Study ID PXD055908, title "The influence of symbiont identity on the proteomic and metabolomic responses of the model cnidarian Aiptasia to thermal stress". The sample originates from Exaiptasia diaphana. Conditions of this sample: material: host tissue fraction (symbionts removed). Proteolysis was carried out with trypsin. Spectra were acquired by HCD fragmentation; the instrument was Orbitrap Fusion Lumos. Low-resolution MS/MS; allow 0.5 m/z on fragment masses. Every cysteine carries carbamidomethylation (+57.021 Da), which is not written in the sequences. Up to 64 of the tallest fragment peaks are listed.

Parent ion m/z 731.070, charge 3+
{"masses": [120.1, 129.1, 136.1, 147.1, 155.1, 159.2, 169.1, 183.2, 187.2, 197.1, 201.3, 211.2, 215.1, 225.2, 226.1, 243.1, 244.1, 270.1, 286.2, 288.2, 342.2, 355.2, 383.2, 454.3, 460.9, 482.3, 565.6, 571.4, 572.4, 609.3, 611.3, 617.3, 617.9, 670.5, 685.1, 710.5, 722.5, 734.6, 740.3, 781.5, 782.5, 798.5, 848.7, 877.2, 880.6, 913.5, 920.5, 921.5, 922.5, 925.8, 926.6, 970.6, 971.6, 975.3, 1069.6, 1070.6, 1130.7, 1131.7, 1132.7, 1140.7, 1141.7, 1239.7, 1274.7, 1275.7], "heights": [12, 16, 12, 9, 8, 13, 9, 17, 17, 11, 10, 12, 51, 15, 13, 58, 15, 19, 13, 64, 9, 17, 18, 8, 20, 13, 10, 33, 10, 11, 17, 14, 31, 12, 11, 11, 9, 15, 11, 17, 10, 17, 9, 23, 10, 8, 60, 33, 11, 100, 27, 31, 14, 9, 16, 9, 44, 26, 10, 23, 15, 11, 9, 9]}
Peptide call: ELVPGDIVEVAVGDKVPADIR
Estimated probability: 99%
Modifications: none | Monoisotopic mass: 2190.1896 Da | Explained intensity: 51% | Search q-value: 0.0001 | Organism: Exaiptasia diaphana | Stretches of unproven order: E1-L2, D6-I7, P17-D19, I20-R21
Ions assigned:
925.8	y18(2+)
288.2	y2
243.1	b2
215.1	a2
571.4	y5
970.6	y9
1140.7	y11
877.2	y17(2+)
781.5	y7-17
611.3	b6 or b12(2+)
798.5	y7
1069.6	y10
225.2	b2-18
1141.7	y11 iso1
734.6	y14(2+)
971.6	y9 iso1
286.2	y5(2+)
670.5	y6
685.1	y13(2+)
1239.7	y12
782.5	y7-17 iso1
572.4	y5 iso1
848.7	y16(2+)
975.3	y19(2+)
342.2	b3
1070.6	y10 iso1
913.5	y8